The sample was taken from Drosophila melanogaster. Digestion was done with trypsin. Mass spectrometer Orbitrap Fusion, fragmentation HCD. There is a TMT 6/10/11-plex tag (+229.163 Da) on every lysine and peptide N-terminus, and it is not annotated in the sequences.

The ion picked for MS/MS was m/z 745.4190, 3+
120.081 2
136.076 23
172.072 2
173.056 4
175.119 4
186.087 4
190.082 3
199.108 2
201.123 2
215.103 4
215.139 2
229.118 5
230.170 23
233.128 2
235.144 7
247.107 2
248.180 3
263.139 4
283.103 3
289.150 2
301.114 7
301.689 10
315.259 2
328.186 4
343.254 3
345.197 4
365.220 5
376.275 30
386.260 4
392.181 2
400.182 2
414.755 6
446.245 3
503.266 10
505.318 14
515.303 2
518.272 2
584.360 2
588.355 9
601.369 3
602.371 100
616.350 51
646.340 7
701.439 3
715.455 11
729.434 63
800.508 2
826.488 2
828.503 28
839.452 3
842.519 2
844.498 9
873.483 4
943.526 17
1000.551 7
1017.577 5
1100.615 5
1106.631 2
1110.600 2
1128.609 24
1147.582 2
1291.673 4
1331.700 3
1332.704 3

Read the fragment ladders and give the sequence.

With a charge of 3+, the precursor at m/z 745.4190 amounts to 2233.235 Da as a neutral molecule.

y series, read from the C-terminus, starting from water plus a proton (19.018):
y1 376.275: +357.257 = K(+229.16)
y2 505.318: +129.043 = E
y3 602.371: +97.053 = P
y4 715.455: +113.084 = L/I
y5 844.498: +129.043 = E
y7 1106.631: +262.133 = a gap that could be V + Y
Taking the last y ion from MH+ leaves 1127.61 = an unresolved gap

b series, N-terminal end first, starting from the mass of a proton (1.007):
b1 345.197: +344.190 = D with the terminal +229.16
b2 446.245: +101.048 = T
b3 503.266: +57.021 = G
b4 616.350: +113.084 = L/I
b5 729.434: +113.084 = L/I
b6 828.503: +99.069 = V
b7 943.526: +115.023 = D
b8 1000.551: +57.025 = G
b9 1128.609: +128.058 = Q
b10 1291.673: +163.064 = Y

Given the precursor mass, the b ion at 1291.673 and the y ion at 844.498 break bonds that are 99.08 apart: V

For the matched peptide, DTGILVDGQYVEIPEK, the calculated mass is 2233.225 Da. These steps cannot tell L from I.

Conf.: 99%
Fragment assignments:
m/z 136.076: imm Y
m/z 173.056: internal-DG
m/z 186.087: internal-GQ
m/z 201.123: internal-VE-CO
m/z 215.103: internal-VD
m/z 229.118: internal-VE
m/z 230.170: intact tag
m/z 235.144: internal-YV-CO
m/z 263.139: internal-YV
m/z 301.114: internal-DGQ
m/z 301.689: y3 2+
m/z 328.186: internal-LVD
m/z 345.197: b1
m/z 376.275: y1
m/z 392.181: internal-YVE
m/z 400.182: internal-VDGQ
m/z 446.245: b2
m/z 503.266: b3
m/z 505.318: y2
m/z 584.360: y3-H2O
m/z 588.355: a4
m/z 602.371: y3
m/z 616.350: b4
m/z 701.439: a5
m/z 715.455: y4
m/z 729.434: b5
m/z 800.508: a6
m/z 826.488: y5-H2O
m/z 828.503: b6
m/z 844.498: y5
m/z 943.526: b7
m/z 1000.551: b8
m/z 1100.615: a9
m/z 1106.631: y7
m/z 1110.600: b9-H2O
m/z 1128.609: b9
m/z 1291.673: b10